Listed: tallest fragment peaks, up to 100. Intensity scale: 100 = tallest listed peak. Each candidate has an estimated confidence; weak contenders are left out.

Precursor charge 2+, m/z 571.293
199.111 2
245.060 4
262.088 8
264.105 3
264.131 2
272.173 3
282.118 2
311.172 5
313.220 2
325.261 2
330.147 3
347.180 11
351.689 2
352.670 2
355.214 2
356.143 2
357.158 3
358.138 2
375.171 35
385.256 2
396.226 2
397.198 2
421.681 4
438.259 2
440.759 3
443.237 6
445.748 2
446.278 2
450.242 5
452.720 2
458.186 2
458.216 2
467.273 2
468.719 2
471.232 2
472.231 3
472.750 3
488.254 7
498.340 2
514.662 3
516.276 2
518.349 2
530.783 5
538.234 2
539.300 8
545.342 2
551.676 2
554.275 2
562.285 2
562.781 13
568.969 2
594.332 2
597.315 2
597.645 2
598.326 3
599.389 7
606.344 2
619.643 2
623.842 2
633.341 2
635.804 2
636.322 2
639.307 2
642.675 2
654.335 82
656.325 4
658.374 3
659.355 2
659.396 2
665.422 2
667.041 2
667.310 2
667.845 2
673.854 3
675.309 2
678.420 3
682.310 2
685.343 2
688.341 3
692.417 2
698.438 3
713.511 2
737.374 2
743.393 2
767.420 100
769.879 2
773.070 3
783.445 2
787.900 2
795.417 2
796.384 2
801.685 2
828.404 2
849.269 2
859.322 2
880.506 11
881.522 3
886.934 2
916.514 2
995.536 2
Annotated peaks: -
Sequence: no reliable match

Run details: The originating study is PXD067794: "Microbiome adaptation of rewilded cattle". Organism of origin: Bos taurus. Sample conditions: material: feces; setting: rewilded free-ranging herd, forest and coastal foraging; extract: microbial cell protein, in-gel tryptic digest. Enzyme used for proteolysis: trypsin. Recorded on timsTOF Pro.